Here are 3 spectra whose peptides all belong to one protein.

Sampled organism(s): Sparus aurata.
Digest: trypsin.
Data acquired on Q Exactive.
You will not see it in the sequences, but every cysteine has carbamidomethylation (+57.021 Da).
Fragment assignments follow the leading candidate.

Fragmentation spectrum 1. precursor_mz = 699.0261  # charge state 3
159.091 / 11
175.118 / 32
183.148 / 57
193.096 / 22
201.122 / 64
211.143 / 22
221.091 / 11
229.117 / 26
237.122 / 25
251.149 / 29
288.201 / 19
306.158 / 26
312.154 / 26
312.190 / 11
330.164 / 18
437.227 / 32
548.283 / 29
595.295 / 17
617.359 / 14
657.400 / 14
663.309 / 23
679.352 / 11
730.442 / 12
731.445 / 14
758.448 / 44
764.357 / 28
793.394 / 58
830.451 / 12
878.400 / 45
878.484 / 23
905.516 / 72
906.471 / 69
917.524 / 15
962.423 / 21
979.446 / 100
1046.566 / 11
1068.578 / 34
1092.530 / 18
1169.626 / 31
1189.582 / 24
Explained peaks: 159.091 is imm(W), 175.118 is y1, 183.148 is internal LP-CO, 211.143 is internal LP, 251.149 is b2, 306.158 is y2, 312.190 is internal PIT, 437.227 is b3, 548.283 is y4, 595.295 is y10++, 663.309 is y5, 679.352 is b5, 764.357 is y6, 793.394 is b7, 878.400 is y7, 878.484 is a8, 906.471 is b8, 962.423 is y8-NH3, 979.446 is y8, 1092.530 is y9, 1189.582 is y10
Interpretation: LHWLEGGLPITNTDLEMR [99%]
Likely co-fragmented peptide: DITYFTQQLLR [z=2] - 229.117 is b2, 288.201 is y2, 330.164 is b3, 657.400 is y5, 758.448 is y6, 905.516 is y7, 1068.578 is y8, 1169.626 is y9

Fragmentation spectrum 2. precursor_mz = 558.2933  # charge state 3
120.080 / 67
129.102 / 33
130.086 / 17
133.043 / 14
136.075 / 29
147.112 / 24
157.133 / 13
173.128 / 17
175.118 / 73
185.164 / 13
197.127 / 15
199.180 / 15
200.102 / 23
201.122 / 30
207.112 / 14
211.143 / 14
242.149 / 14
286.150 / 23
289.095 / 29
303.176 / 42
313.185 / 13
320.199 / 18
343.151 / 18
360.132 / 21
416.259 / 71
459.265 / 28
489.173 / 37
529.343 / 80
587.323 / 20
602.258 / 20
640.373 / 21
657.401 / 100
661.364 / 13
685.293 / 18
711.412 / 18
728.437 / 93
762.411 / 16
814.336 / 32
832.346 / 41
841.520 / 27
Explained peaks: 133.043 is a1, 175.118 is y1, 200.102 is internal QA, 242.149 is internal QL, 286.150 is y2-NH3, 289.095 is b2, 303.176 is y2, 313.185 is internal LAQ, 360.132 is b3, 416.259 is y3, 489.173 is b4, 529.343 is y4, 602.258 is b5, 640.373 is y5-NH3, 657.401 is y5, 685.293 is b6-H2O, 711.412 is y6-NH3, 728.437 is y6, 814.336 is b7-H2O, 832.346 is b7, 841.520 is y7
Interpretation: CQAELTELAQLIQR [99%]

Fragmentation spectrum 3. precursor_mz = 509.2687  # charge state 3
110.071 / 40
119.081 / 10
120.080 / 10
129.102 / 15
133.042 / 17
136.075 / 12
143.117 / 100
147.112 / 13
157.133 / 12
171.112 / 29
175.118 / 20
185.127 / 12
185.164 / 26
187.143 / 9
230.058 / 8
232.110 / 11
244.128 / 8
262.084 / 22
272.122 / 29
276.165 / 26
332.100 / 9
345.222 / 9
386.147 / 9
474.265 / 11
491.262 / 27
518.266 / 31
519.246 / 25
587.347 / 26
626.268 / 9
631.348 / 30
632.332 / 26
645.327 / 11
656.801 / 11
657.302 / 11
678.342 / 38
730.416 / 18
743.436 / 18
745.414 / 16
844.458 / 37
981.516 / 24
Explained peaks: 110.071 is imm(H), 133.042 is imm(C(cam)), 143.117 is a2, 171.112 is b2, 175.118 is y1, 262.084 is internal TC, 491.262 is y8++, 518.266 is y4, 631.348 is y5, 678.342 is y11++, 730.416 is y6, 844.458 is y7, 981.516 is y8
Interpretation: AVTCIHNVLSQQR [99%]
Likely co-fragmented peptide: DGVILGADTR [z=2] - 272.122 is b3, 276.165 is y2, 519.246 is y5, 632.332 is y6, 745.414 is y7

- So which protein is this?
  Oxysterol-binding protein (LOC115575913, A0A671TXE6).

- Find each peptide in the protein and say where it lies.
  CQAELTELAQLIQR (268-281), LHWLEGGLPITNTDLEMR (282-299), AVTCIHNVLSQQR (720-732).

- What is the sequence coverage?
  Out of 927 residues, 45; that is 5%.